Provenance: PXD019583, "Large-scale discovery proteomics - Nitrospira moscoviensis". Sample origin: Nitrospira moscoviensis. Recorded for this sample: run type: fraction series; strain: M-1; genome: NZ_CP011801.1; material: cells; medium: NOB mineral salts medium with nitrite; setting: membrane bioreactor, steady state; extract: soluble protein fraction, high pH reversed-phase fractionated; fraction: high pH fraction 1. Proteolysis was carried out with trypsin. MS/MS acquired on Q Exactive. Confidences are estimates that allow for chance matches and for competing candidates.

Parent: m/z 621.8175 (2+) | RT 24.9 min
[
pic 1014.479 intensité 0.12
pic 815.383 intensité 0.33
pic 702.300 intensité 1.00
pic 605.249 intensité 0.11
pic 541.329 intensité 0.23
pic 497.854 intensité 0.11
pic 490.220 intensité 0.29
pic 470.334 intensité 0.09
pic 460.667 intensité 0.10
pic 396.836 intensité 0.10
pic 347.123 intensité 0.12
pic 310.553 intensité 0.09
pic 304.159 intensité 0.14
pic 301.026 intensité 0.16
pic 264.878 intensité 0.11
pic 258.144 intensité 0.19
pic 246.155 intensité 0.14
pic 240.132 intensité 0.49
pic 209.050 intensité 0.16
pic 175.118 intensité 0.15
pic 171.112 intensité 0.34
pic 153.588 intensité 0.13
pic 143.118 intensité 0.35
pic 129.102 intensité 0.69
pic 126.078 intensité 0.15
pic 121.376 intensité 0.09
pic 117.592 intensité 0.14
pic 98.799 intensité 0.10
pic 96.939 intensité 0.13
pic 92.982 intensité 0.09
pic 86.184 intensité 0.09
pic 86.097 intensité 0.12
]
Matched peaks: 175.118 is y1 | 304.159 is y2 | 490.220 is y4 | 605.249 is y5 | 702.300 is y6 | 815.383 is y7 | 171.112 is b2 | 541.329 is b5 | 143.118 is a2 | 240.132 is int(EK-18) | 258.144 is int(EK) | 86.097 is imm. L/I
ID: GIEKLPN(deam)GEER, probability 99%
Modified residues: deamidation on N7 | Molecular formula: C52H87N15O20 | Theoretical neutral mass: 1241.6252 Da | Precursor error: -3.8 ppm | Explained intensity: 56% | Bonds covered: 7 of 10 | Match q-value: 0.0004 | Protein match: 3-isopropylmalate dehydrogenase (leuB, A0A0K2G8M7) | Protein's organism: Nitrospira moscoviensis